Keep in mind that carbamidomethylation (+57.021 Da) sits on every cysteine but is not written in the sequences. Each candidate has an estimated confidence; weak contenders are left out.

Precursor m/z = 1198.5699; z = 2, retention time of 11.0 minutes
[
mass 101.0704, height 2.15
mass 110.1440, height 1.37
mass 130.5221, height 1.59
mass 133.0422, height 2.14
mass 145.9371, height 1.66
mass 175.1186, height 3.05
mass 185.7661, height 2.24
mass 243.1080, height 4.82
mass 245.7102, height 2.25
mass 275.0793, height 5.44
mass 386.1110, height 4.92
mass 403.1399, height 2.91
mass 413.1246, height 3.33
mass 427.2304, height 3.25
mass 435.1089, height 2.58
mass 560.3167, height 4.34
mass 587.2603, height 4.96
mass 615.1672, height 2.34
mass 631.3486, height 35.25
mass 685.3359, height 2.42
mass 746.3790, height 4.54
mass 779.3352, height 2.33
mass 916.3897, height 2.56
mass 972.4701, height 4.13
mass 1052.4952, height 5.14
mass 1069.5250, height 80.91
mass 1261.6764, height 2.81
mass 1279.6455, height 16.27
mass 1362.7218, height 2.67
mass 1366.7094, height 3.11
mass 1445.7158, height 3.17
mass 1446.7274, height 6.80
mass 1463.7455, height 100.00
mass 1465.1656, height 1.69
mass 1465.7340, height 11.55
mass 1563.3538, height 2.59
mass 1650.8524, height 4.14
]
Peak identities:
101.07: imm(Q)
133.04: imm(C(cam))
175.12: y1
243.11: internal-QN
275.08: internal-NC
403.14: internal-QNC
427.23: b4
435.11: internal-NCC
560.32: y6
587.26: b5
631.35: y7
746.38: y8
972.47: y10
1052.50: y11-NH3
1069.53: y11
1279.65: y13
1366.71: y14
1445.72: y15-H2O
1446.73: y15-NH3
1463.75: y15
Sequence: ALQNCCSVPSPLPPEDAGTGGLR
Chance of being right: 99%
Elemental formula: C99H162N30O35S2; Calculated monoisotopic mass: 2395.1260 Da; Matched intensity: 85%; Cleavages seen: 11 of 22; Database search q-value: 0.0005; Observed mass: 2395.125 Da; Stretches of unproven order: A1-N4, C6-V8, P11-L12, P14-E15, G18-L22

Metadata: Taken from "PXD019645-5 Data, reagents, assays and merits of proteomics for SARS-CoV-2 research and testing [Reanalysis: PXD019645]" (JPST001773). enzyme=trypsin. MS instrument: Orbitrap Fusion Lumos.